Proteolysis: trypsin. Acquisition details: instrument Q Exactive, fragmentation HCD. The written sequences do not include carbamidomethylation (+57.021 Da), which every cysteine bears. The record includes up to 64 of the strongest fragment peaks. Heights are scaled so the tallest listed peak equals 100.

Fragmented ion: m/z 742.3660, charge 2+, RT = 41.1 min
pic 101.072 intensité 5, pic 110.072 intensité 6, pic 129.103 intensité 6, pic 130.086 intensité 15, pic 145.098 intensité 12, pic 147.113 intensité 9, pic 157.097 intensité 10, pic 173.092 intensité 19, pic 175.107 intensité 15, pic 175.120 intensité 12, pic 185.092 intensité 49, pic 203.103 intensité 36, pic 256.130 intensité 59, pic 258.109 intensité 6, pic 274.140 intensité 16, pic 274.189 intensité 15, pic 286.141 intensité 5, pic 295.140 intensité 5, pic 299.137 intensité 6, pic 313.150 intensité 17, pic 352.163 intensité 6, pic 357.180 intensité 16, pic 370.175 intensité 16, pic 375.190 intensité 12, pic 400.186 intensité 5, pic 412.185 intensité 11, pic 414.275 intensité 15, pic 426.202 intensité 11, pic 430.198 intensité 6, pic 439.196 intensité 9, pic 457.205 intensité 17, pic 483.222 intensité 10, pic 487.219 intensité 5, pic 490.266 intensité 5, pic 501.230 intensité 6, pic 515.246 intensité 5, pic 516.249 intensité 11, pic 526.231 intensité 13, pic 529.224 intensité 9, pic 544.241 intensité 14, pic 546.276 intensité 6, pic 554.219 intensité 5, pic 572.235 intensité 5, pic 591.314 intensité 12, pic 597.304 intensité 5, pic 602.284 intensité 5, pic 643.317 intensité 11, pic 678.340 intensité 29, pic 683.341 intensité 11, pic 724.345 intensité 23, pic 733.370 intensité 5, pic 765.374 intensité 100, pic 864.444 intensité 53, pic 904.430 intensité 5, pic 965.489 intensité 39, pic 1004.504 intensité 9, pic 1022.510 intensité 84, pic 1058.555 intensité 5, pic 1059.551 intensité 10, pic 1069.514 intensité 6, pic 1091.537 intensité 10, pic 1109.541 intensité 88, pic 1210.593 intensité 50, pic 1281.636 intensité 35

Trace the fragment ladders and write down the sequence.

The precursor, m/z 742.3660 with charge state 2+, has neutral mass 1482.717 Da.

y-ion ladder, read starting at the C-terminus, from H2O plus a proton (19.018):
y1 175.120: +156.102 = R
y2 274.189: +99.069 = V
y4 490.266: +216.077 = possibly D + T, or E + S
y5 591.314: +101.048 = T
y6 678.340: +87.026 = S
y7 765.374: +87.034 = S
y8 864.444: +99.070 = V
y9 965.489: +101.045 = T
y10 1022.510: +57.021 = G
y11 1109.541: +87.031 = S
y12 1210.593: +101.052 = T
y13 1281.636: +71.043 = A
Step from the last y ion to MH+: 202.09 = possibly A + M, or T + T

b series, reading in from the N-terminus, initial value a proton (1.007):
b2 203.103: +202.096 = possibly A + M, or T + T
b3 274.140: +71.037 = A
b4 375.190: +101.050 = T

Putting the steps together: [gap 202.096]ATSGTVSST[gap 216.077]VR. This is not a full sequence.

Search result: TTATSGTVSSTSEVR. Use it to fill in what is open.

TT weighs 202.095, for the gap of 202.096.
SE weighs 216.075, for the gap of 216.077.
The whole peptide comes to 1482.716 Da, against 1482.717 measured.

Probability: 99%
Peak labels:
- 145.098: int. TA-CO
- 173.092: int. TA
- 175.107: a2
- 175.120: y1
- 185.092: b2-H2O
- 203.103: b2
- 256.130: b3-H2O
- 274.140: b3
- 274.189: y2
- 357.180: b4-H2O
- 375.190: b4
- 490.266: y4
- 501.230: b6-H2O
- 546.276: y11-H2O(2+)
- 591.314: y5
- 602.284: b7-H2O
- 678.340: y6
- 683.341: y14-NH3(2+)
- 733.370: parent-H2O(2+)
- 765.374: y7
- 864.444: y8
- 965.489: y9
- 1004.504: y10-H2O
- 1022.510: y10
- 1091.537: y11-H2O
- 1109.541: y11
- 1210.593: y12
- 1281.636: y13